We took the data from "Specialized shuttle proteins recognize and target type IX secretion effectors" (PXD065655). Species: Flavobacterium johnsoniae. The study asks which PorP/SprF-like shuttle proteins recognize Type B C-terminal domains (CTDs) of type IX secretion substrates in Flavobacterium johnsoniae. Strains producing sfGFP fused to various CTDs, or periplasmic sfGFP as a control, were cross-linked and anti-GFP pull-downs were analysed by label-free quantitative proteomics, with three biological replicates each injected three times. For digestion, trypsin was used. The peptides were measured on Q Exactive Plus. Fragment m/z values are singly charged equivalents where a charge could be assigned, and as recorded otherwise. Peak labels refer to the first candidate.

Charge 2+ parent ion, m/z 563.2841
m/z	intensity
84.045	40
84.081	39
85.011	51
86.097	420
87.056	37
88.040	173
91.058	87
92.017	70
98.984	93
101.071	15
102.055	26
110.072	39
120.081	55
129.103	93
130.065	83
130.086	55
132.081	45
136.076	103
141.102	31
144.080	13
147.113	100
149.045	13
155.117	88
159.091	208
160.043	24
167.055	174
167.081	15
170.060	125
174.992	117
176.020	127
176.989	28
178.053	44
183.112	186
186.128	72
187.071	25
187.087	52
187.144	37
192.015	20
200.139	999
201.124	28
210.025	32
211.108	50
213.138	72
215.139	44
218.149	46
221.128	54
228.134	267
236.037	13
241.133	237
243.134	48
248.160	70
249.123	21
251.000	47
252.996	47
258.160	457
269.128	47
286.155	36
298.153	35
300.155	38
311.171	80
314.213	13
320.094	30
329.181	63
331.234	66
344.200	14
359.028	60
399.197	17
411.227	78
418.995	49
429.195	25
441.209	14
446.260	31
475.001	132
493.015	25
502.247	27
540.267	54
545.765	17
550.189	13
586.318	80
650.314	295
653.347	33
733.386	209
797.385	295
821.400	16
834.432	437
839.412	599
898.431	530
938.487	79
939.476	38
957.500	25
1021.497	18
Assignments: {"y1": 147.113, "y2": 218.149, "y3": 331.234, "y4": 446.260, "y6": 650.314, "y7": 797.385, "y7^2+": 399.197, "y8": 898.431, "b2": 228.134, "b3": 329.181, "y1-H2O": 129.103, "y1-NH3": 130.086, "y2-NH3": 201.124, "y6-CH4SO": 586.318, "y7-CH4SO": 733.386, "y8-CH4SO": 834.432, "y8-NH3^2+": 441.209, "b2-NH3": 211.108, "b3-H2O": 311.171, "a1": 87.056, "a2": 200.139, "internal DLA": 300.155, "K-NH3 immonium": 84.081, "L/I immonium": 86.097, "D immonium": 88.040, "F immonium": 120.081}
Proposed peptide: NLTFGM[Oxidation]DLAK, probability 99%
Modifications: oxidation on M6 | Formula: C49H80N12O16S | Precursor error: +0.0 ppm | Backbone bonds with an ion: 7 of 9 | Protein match: DNA-directed RNA polymerase subunit alpha (rpoA, A0A1J7BX58) | Residues: 315-324 | Species: Flavobacterium johnsoniae | Precursor neutral mass: 1124.554 Da